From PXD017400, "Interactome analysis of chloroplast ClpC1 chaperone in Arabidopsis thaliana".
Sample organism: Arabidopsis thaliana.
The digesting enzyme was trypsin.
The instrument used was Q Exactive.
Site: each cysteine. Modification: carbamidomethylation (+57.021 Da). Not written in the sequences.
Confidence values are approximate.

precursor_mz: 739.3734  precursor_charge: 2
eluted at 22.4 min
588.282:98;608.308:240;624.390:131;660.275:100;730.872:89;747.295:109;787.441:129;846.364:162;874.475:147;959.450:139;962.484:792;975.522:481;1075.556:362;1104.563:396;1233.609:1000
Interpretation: MIEETSYHVLQK, probability 99%
Modifications: none
Chemical formula: C65H104N16O21S
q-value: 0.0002
Observed mass: 1476.732 Da
Assignments: 608.308 y10-H2O^2, 787.441 y6, 874.475 y7, 975.522 y8, 1104.563 y9, 1233.609 y10